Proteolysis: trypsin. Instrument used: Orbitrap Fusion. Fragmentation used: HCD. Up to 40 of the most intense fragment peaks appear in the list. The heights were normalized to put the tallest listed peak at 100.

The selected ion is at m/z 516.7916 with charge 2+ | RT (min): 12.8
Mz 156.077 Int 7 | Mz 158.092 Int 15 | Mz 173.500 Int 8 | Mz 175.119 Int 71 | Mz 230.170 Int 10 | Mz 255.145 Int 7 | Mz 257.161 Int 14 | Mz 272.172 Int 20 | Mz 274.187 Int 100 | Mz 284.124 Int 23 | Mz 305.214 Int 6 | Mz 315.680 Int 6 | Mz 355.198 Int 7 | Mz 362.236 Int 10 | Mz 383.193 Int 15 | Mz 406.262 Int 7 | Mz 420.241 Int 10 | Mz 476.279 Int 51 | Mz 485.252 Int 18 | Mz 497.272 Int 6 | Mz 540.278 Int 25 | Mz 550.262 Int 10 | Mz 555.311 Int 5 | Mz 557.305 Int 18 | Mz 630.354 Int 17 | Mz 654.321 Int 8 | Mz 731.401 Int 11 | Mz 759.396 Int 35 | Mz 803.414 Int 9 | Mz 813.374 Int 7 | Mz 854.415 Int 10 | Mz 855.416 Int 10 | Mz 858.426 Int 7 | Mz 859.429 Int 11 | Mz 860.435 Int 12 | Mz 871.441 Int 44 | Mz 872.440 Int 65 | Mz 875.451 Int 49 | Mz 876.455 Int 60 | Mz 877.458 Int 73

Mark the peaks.
y1 +R 175.119 | y2 +V 274.187 | y5 +PGE 557.305 | b1 +[+304.2071]-G 362.236 | b2 +N 476.279 | b4 +PG 630.354 | b5 +E 759.396 | y1-NH3 158.092 | y2-NH3 257.161 | y5-NH3 540.278 | y6-NH3 654.321 | a5 731.401 | PGE internal 284.124 | PGEV internal 383.193 | intact tag 305.214

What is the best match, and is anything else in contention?
#1 [+304.2071]-GNPGEVR: 98%

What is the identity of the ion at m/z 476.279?
Peak at m/z 476.279, assigned b2: the first 2 residues (GN), charge 1+.

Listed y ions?
y1, y2 and y5.